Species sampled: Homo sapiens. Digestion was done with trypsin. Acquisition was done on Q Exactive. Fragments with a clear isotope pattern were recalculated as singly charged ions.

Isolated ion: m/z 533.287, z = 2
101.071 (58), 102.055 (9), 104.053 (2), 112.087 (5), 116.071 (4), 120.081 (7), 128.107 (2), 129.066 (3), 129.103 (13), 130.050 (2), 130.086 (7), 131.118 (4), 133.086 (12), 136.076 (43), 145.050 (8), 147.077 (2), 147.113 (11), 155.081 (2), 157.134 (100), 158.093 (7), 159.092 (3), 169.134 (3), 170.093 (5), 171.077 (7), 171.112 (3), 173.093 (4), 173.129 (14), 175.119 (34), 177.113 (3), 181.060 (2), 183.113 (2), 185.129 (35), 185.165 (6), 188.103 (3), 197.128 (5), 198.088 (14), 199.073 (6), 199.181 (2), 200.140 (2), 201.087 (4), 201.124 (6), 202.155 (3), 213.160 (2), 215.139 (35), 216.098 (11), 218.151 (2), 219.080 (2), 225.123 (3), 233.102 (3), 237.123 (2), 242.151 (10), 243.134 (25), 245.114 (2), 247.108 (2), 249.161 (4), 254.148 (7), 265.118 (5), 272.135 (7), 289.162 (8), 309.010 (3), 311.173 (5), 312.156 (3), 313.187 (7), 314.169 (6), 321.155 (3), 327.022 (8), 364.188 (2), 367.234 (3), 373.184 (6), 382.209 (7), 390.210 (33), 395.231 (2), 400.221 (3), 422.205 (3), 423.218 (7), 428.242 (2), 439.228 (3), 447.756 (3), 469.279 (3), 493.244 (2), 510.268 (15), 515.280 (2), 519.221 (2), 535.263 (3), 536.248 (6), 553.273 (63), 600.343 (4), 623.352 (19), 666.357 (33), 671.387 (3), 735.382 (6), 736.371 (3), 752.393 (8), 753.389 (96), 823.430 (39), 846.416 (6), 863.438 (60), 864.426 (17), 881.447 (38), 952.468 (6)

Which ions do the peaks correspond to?
* 101.071 = imm. Q
* 112.087 = imm. R-NH3
* 136.076 = imm. Y
* 157.134 = a2
* 158.093 = y1-NH3
* 173.129 = internal SL-CO
* 175.119 = y1
* 183.113 = internal SL-H2O
* 185.129 = b2
* 188.103 = internal QS-CO
* 198.088 = internal QS-H2O
* 201.124 = internal SL
* 216.098 = internal QS
* 237.123 = internal YT-CO
* 242.151 = internal LQ
* 247.108 = internal YT-H2O
* 265.118 = internal YT
* 272.135 = y2-NH3
* 289.162 = y2
* 313.187 = b3
* 364.188 = internal SLY
* 373.184 = y3-NH3
* 382.209 = b4-H2O
* 390.210 = y3
* 400.221 = b4
* 535.263 = y4-H2O
* 536.248 = y4-NH3
* 553.273 = y4
* 666.357 = y5
* 735.382 = y6-H2O
* 753.389 = y6
* 863.438 = y7-H2O
* 864.426 = y7-NH3
* 881.447 = y7

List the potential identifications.
  ALQSLYTNR (firm, 99%)

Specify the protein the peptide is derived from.
Cohesin subunit SA-1 (STAG1, Q8WVM7), residues 353 to 361.

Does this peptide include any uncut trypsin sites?
None present.